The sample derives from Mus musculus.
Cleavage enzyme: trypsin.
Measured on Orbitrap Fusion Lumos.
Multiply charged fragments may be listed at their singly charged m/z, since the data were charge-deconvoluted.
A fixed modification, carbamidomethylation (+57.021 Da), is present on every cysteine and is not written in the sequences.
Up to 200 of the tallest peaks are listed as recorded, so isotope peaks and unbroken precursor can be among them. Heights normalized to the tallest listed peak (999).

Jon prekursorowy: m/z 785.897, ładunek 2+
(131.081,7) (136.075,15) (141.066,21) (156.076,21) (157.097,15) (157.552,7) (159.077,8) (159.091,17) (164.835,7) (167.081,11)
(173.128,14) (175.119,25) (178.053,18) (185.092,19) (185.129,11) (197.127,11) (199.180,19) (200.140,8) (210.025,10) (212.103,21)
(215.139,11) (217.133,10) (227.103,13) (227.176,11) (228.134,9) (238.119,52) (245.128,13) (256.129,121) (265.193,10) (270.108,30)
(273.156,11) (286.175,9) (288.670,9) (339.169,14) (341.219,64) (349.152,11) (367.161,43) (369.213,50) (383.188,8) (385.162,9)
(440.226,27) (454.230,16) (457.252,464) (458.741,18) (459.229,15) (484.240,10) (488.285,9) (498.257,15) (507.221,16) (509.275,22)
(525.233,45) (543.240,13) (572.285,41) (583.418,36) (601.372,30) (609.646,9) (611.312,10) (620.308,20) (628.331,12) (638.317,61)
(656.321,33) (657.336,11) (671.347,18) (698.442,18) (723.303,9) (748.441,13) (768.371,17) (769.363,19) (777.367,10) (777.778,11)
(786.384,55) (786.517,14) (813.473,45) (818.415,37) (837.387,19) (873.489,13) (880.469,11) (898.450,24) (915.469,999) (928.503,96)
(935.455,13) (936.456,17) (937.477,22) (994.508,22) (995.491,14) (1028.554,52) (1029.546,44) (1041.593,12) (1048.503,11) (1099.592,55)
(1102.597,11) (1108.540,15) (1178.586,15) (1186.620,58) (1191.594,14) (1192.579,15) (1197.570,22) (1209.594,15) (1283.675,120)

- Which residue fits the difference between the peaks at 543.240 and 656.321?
  The gap is 113.081, which matches leucine or isoleucine (L/I), residue mass 113.084.

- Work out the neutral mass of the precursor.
  That works out to 1569.779 Da: (m/z − 1.00728) × 2.

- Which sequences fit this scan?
  GTEPSALPFVDPNAR [high]

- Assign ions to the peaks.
  131.081 -> a2, 141.066 -> b2-H2O, 157.097 -> PS-CO internal, 159.077 -> b2, 167.081 -> PS-H2O internal, 175.119 -> y1, 185.092 -> PS internal, 185.129 -> AL internal, 212.103 -> PN internal, 217.133 -> PF-CO internal, 227.103 -> EP internal, 238.119 -> PSA-H2O internal, 245.128 -> PF internal, 256.129 -> PSA internal, 270.108 -> b3-H2O, 367.161 -> b4-H2O, 369.213 -> PSAL internal, 440.226 -> y4-NH3, 457.252 -> y4, 525.233 -> b6-H2O, 543.240 -> b6, 628.331 -> a7, 638.317 -> b7-H2O, 656.321 -> b7, 671.347 -> y6, 818.415 -> y7, 898.450 -> y8-NH3, 915.469 -> y8, 1028.554 -> y9, 1099.592 -> y10, 1186.620 -> y11, 1283.675 -> y12

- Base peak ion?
  The peak at m/z 915.469 is the ion y8, which here means the last 8 residues (PFVDPNAR), charge 1+.

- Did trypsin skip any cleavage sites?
  Missed sites: 0.